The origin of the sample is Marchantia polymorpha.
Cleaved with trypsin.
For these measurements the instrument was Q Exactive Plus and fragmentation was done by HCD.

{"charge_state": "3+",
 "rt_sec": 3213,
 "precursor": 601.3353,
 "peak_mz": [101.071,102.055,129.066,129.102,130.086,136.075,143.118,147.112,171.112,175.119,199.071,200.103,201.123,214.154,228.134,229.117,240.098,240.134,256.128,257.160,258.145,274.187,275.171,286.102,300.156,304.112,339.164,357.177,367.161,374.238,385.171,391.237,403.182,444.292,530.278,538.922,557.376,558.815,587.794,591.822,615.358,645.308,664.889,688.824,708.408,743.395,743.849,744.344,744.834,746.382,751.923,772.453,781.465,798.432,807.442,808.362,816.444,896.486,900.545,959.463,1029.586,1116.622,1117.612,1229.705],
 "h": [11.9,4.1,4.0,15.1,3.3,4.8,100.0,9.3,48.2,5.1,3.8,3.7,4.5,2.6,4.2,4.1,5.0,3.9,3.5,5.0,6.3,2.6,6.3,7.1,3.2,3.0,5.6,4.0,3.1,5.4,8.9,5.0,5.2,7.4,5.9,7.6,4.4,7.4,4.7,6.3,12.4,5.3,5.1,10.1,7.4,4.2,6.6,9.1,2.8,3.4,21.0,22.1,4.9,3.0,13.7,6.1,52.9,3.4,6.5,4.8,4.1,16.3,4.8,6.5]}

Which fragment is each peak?
147.11: y1
275.17: y2
374.24: y3
772.45: y7
900.55: y8
1029.59: y9
1116.62: y10
558.82: y10(2+)
1229.71: y11
615.36: y11(2+)
664.89: y12(2+)
708.41: y13(2+)
751.92: y14(2+)
816.44: y15(2+)
171.11: b2
300.16: b3
129.10: y1-18
130.09: y1-17
257.16: y2-18
258.15: y2-17
807.44: y15-18(2+)
143.12: a2
201.12: internal IS
228.13: internal VQ
229.12: internal VE
286.10: internal ESS-18
304.11: internal ESS
403.18: internal VESS
101.07: imm(Q)
102.06: imm(E)

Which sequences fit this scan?
AVESSVISEKPSTIVQK [99%]
Probably mixed in: VAQQSDDYDSHLGIVR, charge 3, m/z 601.63; its peaks: y1 175.12, y2 274.19, y4 444.29, y5 557.38, y7 781.47, y8 896.49